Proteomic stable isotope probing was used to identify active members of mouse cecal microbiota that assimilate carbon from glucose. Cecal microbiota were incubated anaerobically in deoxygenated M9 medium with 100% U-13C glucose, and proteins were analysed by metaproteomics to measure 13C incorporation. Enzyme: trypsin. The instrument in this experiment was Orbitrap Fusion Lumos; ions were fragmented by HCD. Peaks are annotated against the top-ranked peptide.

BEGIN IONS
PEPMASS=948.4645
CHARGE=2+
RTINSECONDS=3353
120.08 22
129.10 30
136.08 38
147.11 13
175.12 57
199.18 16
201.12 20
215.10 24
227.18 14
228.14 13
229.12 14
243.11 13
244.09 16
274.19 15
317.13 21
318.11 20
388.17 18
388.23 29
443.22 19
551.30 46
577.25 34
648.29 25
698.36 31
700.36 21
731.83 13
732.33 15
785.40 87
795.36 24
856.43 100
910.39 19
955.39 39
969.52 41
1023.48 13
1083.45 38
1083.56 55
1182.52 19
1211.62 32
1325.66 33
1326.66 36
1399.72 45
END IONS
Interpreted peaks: 175.12: y1 +R | 274.19: y2 +V | 388.23: y3 +N | 551.30: y4 +Y | 698.36: y5 +F | 785.40: y6 +S | 856.43: y7 +A | 969.52: y8 +L | 1083.56: y9 +N | 1211.62: y10 +Q | 1325.66: y11 +N | 215.10: b2 +VD | 443.22: b4 +ID | 795.36: b7-18 | 910.39: b8-17 | 1023.48: b9-17 | 201.12: internal-DI-28 | 228.14: internal-NL | 229.12: internal-DI | 243.11: internal-QN | 244.09: internal-DQ | 120.08: imm F | 136.08: imm Y | 1326.66: y11 isotope
Best candidate: VDIDQNQNLASFYNVR [very high, 99%]
Mods: none; Precursor error: -1.5 ppm; Bonds covered: 13 of 15; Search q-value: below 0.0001; Measured neutral mass: 1894.914 Da; Stretches of unproven order: V1-D2, I3-D4